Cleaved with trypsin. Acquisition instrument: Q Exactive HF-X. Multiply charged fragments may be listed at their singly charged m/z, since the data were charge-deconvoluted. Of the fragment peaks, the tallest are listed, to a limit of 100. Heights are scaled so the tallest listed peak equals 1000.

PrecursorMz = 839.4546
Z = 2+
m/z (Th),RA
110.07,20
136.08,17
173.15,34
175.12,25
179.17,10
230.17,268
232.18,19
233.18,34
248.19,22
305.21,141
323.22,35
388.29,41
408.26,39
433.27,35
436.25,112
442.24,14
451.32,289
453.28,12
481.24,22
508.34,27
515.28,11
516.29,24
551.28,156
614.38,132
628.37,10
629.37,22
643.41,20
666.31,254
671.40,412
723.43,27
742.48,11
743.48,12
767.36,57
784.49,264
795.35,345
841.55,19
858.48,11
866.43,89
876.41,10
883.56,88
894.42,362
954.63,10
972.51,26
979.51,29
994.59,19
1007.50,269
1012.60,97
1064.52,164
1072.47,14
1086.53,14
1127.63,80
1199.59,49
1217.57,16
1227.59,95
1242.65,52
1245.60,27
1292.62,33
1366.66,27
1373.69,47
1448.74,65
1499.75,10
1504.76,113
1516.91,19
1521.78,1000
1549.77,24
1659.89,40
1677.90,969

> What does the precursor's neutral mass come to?
With 1.00728 as the proton mass, (m/z − 1.00728) × 2 = 1676.895 Da.

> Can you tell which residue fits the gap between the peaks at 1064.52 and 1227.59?
The peaks are 163.07 apart, matching tyrosine (Y) with residue mass 163.06.

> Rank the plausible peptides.
(tmtpro)-MDDEVLGYK(tmtpro)
Estimated probability: 0.99
Alternatives: nothing close

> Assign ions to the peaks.
1677.90 is prec, 671.40 is y3, 894.42 is b5, 795.35 is b4, 451.32 is y1, 1007.50 is b6, 784.49 is y4, 666.31 is b3, 1064.52 is b7, 551.28 is b2, 305.21 is whole tag, 614.38 is y2, 436.25 is b1, 1012.60 is y6, 1227.59 is b8, 866.43 is a5, 883.56 is y5, 1127.63 is y7, 767.36 is a4, 1242.65 is y8, 1199.59 is a8, 408.26 is a1, 979.51 is a6, 994.59 is y6-H2O, 136.08 is imm. Y, 876.41 is b5-H2O

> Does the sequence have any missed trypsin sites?
There are none.

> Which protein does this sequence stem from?
Dematin (DMTN, A0A9F5N100), residues 56 to 64.

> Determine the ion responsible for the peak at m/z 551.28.
The signal at m/z 551.28 is annotated b2: the first 2 residues (MD), charge 1+.